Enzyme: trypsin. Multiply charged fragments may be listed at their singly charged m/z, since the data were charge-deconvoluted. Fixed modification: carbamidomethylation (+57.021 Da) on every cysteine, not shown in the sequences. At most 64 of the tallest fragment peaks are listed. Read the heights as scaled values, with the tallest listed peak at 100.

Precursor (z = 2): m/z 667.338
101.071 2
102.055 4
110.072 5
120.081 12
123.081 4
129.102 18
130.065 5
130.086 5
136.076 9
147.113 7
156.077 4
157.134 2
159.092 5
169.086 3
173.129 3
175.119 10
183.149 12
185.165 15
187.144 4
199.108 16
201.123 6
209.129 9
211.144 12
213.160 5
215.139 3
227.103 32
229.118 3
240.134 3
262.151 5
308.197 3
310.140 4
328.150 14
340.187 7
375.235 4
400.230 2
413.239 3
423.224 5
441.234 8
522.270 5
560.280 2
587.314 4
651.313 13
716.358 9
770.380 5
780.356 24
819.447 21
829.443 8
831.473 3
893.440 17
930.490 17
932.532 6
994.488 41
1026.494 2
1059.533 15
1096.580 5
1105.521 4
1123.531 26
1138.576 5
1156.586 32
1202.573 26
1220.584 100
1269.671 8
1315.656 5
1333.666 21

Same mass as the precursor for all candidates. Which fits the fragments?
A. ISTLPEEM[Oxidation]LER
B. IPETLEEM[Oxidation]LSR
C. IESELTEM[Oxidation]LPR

IPETLEEM[Oxidation]LSR, option B.

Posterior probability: 0.99
Assigned peaks:
- 102.06: imm. E
- 173.13: internal LS-CO
- 175.12: y1
- 183.15: a2
- 187.14: internal TL-CO
- 199.11: internal PE-CO
- 201.12: internal LS
- 211.14: b2
- 215.14: internal TL
- 227.10: internal PE
- 262.15: y2
- 310.14: internal PET-H2O
- 328.15: internal PET
- 340.19: b3
- 375.24: y3
- 413.24: a4
- 423.22: b4-H2O
- 441.23: b4
- 522.27: y4
- 587.31: y5-CH4SO
- 651.31: y5
- 716.36: y6-CH4SO
- 780.36: y6
- 829.44: y7-CH4SO
- 893.44: y7
- 930.49: y8-CH4SO
- 994.49: y8
- 1059.53: y9-CH4SO
- 1105.52: y9-H2O
- 1123.53: y9
- 1156.59: y10-CH4SO
- 1202.57: y10-H2O
- 1220.58: y10
- 1333.67: prec